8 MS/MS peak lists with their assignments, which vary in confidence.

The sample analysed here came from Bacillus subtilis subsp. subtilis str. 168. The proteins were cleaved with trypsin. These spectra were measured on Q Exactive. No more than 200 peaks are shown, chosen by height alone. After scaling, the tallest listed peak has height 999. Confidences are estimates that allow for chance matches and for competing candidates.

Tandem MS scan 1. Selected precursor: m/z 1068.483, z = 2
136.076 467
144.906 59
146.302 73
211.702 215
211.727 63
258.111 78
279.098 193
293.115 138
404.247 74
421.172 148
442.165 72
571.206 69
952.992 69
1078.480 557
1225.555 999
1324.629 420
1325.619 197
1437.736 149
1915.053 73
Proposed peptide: YDYEQLVFC[+71.0371]QDEQSGLK
Conf.: probable, 90%
Interpreted peaks:
immonium Y	136.076
internal EQ	258.111
b2	279.098
internal YE	293.115
y4	404.247
internal YEQ	421.172
b3	442.165
b4	571.206
y9	1078.480
y10	1225.555
y11	1324.629
y12	1437.736

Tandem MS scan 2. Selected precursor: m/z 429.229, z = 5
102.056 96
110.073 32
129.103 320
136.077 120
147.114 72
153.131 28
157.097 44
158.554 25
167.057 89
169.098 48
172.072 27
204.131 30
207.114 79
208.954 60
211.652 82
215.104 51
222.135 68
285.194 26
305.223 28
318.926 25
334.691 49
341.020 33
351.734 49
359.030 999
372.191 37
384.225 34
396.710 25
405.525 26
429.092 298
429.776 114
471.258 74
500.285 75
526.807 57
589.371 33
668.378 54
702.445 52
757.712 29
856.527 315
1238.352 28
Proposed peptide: KQDVEAYEKPASKPAPQQK
Conf.: probable, 90%
Mods: none
Interpreted peaks:
immonium E	102.056
y1-H2O	129.103
immonium Y	136.077
y1	147.114
y6 2+	334.691
b3	372.191
b4	471.258
y4	500.285
y6	668.378

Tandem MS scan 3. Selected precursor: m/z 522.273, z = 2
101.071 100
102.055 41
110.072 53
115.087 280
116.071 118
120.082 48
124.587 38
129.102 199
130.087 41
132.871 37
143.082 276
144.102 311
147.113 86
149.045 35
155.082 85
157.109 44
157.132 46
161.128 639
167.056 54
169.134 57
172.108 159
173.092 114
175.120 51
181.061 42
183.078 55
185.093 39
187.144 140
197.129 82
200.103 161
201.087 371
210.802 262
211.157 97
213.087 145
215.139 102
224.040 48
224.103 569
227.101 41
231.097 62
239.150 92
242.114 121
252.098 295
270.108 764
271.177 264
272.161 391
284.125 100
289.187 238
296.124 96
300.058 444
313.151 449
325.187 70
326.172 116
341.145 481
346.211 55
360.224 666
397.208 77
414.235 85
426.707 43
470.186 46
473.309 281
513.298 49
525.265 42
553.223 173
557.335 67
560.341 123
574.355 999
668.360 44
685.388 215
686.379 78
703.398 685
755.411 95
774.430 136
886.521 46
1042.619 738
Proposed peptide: no peptide assigned

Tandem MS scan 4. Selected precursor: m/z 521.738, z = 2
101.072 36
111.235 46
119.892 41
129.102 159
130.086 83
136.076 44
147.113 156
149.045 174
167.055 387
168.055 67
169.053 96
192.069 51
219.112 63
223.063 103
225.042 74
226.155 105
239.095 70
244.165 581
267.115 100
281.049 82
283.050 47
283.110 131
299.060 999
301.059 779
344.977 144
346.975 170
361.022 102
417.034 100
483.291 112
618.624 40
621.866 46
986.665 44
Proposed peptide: M[+15.9949]EKYGC[+71.0371]PK
Conf.: possible, 55%
Next best: none of these, possible, 45%
Interpreted peaks:
y1-H2O	129.102
y1-NH3	130.086
immonium Y	136.076
y1	147.113
y2-H2O	226.155
y2	244.165

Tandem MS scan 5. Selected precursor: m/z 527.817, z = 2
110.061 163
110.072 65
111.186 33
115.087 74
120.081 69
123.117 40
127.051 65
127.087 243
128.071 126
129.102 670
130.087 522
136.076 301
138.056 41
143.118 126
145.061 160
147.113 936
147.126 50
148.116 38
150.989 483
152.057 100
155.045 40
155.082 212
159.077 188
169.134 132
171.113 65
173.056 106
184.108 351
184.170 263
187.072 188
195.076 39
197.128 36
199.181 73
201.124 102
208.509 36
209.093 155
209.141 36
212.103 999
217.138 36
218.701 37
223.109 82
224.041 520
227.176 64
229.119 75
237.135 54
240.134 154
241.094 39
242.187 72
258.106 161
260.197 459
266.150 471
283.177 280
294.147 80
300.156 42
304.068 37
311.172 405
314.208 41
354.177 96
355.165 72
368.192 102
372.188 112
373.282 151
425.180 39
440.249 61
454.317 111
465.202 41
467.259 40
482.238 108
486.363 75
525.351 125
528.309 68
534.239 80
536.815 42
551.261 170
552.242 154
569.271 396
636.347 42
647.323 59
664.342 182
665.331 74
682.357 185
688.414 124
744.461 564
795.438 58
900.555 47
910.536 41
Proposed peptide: no peptide assigned

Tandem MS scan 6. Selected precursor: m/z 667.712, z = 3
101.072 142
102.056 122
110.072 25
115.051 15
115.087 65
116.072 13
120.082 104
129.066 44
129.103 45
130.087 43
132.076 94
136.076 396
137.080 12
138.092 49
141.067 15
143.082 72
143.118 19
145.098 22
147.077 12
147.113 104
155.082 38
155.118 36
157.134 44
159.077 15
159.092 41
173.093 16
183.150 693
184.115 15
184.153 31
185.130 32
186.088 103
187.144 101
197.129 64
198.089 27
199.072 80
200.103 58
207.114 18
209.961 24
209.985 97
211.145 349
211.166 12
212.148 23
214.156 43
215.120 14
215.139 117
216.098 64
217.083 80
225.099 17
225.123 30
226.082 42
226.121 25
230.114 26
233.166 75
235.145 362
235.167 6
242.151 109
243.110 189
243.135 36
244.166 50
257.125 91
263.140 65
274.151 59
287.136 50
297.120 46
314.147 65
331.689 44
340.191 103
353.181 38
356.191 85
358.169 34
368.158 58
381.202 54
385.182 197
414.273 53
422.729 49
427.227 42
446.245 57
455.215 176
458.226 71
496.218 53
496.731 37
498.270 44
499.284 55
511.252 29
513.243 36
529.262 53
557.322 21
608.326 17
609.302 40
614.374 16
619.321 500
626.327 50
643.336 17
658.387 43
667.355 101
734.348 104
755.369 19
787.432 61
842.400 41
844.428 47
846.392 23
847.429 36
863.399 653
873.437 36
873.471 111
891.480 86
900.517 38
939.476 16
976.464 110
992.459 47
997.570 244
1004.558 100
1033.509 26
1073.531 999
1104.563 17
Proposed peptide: RSHPLAATGLPLEGIALER
Conf.: probable, 90%
Mods: none
Interpreted peaks:
immonium E	102.056
immonium H	110.072
y2-NH3	287.136
b6 2+	331.689
b3	381.202
b9 2+	446.245
y9 2+	499.284
y6	658.387
y7	787.432
b9-H2O	873.471
b9	891.480
y8	900.517
y9	997.570
b10	1004.558

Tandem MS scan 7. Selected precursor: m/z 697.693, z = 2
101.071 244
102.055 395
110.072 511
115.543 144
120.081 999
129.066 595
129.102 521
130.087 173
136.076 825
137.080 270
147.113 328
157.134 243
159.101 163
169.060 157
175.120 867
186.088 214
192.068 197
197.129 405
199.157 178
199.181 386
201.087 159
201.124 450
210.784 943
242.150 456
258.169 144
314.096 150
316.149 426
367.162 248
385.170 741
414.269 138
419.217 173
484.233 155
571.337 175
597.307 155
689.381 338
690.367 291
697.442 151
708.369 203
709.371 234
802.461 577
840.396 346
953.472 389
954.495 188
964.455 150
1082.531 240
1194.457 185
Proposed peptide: no confident match

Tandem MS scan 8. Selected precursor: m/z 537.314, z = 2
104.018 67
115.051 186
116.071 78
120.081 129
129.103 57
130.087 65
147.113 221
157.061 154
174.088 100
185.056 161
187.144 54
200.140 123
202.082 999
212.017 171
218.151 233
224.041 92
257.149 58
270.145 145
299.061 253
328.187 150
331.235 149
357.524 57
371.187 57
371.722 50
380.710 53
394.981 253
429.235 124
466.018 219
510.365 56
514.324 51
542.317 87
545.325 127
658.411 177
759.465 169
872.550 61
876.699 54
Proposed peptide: not identified